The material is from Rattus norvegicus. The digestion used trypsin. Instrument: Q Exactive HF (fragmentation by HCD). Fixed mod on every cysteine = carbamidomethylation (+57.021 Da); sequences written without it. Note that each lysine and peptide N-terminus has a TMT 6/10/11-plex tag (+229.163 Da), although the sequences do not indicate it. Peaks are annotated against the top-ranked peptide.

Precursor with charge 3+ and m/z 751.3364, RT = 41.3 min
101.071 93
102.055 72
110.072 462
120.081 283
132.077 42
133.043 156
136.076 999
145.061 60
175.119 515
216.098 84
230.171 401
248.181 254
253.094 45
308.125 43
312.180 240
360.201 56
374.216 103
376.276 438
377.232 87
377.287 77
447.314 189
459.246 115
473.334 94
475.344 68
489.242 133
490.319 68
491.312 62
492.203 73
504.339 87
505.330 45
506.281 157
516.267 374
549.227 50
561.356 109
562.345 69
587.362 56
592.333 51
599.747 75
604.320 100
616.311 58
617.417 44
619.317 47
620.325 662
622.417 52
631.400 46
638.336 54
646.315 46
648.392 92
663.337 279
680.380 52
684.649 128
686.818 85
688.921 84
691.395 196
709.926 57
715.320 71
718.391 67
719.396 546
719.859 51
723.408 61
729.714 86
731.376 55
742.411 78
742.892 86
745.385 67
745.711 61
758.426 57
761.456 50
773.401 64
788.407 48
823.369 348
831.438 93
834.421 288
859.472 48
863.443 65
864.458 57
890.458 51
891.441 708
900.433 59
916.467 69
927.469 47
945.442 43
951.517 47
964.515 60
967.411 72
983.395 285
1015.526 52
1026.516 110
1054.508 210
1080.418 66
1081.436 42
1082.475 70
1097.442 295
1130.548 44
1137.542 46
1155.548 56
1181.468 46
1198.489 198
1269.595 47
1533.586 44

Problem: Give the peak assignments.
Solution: 175.119 = y1 +R, 312.180 = y2 +H, 459.246 = y3 +F, 516.267 = y4 +G, 663.337 = y5 +F, 823.369 = y6 +C, 983.395 = y7 +C, 492.203 = y7 2+, 1097.442 = y8 +N, 549.227 = y8 2+, 1198.489 = y9 +T, 599.747 = y9 2+, 506.281 = b2 +FE, 620.325 = b3 +N, 719.396 = b4 +V, 834.421 = b5 +N[Deamidated], 891.441 = b6 +G, 1054.508 = b7 +Y, 1155.548 = b8 +T, 1269.595 = b9 +N, 646.315 = y5-NH3, 1080.418 = y8-NH3, 1181.468 = y9-NH3, 1137.542 = b8-H2O, 592.333 = a3, 691.395 = a4, 863.443 = a6, 1026.516 = a7, 216.098 = int TN, 102.055 = imm. E, 110.072 = imm. H, 120.081 = imm. F, 133.043 = imm. C(cam), 136.076 = imm. Y, 230.171 = intact tag

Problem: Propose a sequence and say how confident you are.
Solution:
1. FENVN[Deamidated]GYTNCCFGFHR (0.99)

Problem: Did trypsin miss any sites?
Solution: None were missed.